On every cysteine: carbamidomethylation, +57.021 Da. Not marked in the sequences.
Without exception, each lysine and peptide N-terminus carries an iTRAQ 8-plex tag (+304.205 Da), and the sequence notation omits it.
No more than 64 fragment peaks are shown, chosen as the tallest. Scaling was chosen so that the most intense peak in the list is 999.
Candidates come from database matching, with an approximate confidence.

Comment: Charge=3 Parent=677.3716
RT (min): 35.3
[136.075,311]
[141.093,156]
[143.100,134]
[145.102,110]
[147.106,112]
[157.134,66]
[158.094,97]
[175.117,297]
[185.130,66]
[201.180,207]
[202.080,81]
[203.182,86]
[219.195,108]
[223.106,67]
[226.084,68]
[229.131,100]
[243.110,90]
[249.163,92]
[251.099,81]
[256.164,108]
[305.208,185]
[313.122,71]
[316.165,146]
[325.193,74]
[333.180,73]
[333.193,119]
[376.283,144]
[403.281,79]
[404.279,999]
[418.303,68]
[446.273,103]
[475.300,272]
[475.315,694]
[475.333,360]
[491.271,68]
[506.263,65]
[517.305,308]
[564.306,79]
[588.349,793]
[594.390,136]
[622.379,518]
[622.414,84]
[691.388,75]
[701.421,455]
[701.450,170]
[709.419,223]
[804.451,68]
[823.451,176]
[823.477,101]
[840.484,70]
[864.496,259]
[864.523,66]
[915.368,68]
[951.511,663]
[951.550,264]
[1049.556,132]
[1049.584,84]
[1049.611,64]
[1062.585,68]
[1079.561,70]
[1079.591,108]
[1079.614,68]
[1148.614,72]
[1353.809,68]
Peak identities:
y1+: 175.12
y3+: 333.19
y4+: 446.27
y5+: 517.31
y6+: 588.35
y7+: 701.42
y8+: 864.50
b1+: 404.28
b2+: 475.32
b3+: 622.38
b4+: 709.42
b5+: 823.45
b6+: 951.51
b7+: 1079.59
y1-NH3+: 158.09
y2-NH3+: 229.13
y3-NH3+: 316.17
b8-H2O+: 1148.61
a1+: 376.28
a3+: 594.39
int. SN: 202.08
int. SY-CO: 223.11
int. SY: 251.10
int. IAA: 256.16
imm(Y): 136.08
Matches:
- VAFSNQQSYIAAISAR (99%)
Elemental formula: C83[13C]7H144N25[15N]O27
Monoisotopic mass: 2029.0899 Da
Share of listed intensity explained: 63%
Cleavages seen: 14 of 15
Neutral mass: 2029.093 Da
Order taken from the database: S14-A15

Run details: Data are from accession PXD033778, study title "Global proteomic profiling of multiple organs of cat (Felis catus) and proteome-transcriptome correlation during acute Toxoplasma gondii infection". The material is from Felis catus. Conditions of this sample: time: 7 days post-infection. Digestion was done with trypsin. Acquisition instrument: TripleTOF 5600.